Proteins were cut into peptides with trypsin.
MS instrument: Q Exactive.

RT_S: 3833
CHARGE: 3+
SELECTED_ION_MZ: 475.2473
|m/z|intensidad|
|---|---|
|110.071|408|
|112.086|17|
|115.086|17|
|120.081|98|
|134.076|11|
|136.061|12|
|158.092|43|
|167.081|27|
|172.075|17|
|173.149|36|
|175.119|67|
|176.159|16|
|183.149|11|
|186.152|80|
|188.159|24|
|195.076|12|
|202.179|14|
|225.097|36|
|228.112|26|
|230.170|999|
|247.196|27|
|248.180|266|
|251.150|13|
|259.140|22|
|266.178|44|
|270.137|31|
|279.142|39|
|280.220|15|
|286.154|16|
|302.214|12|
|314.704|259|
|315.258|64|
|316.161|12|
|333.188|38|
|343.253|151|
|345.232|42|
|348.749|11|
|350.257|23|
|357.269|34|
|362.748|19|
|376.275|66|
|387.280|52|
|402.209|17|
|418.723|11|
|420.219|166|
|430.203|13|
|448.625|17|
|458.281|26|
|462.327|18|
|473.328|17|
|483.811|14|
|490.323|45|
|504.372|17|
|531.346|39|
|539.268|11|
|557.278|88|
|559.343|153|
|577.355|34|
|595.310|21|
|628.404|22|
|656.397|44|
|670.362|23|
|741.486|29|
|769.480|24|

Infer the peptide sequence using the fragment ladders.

The 3+ precursor ion, m/z 475.2473, has neutral mass 1422.720 Da.

For the y series, read from the C-terminus and start from water plus a proton (19.018):
y1 175.119: +156.101 = R
y3 333.188: +158.069 = a gap consistent with A + S, or G + T
y4 420.219: +87.031 = S
y5 557.278: +137.059 = H
y6 670.362: +113.084 = L/I
MH+ exceeds the last y ion by 753.37, corresponding to a stretch of undetermined residues

b ions read from the N-terminal end; the starting point is a proton (1.007):
b1 343.253: +342.246 = L/I with the terminal +229.16
b2 490.323: +147.070 = F

Given the precursor mass, the b ion at 490.323 and the y ion at 670.362 break bonds that are 264.05 apart: a stretch of undetermined residues

Reading, N- to C-terminus: [+229.1629]-LF[264.05]LHS[158.069]R (unresolved stretches are given as masses). I and L are not distinguished.

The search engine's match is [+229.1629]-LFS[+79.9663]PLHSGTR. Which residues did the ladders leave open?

264.05: S[+79.9663]P, 264.051 by calculation
158.069: GT, 158.069 by calculation
The peptide's calculated mass is 1422.722 Da.

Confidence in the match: almost certain, 99%
Assignments:
110.071	Imm-H
112.086	Imm-R-NH3
120.081	Imm-F
158.092	y1-NH3
175.119	y1
230.170	cleaved tag
259.140	y2-NH3
270.137	y5-H2O(2+)
279.142	y5(2+)
315.258	a1
316.161	y3-NH3
333.188	y3
343.253	b1
402.209	y4-H2O
418.723	y8-H3PO4(2+)
420.219	y4
462.327	a2
490.323	b2
539.268	y5-H2O
557.278	y5
559.343	b3-H3PO4
656.397	b4-H3PO4
670.362	y6
769.480	b5-H3PO4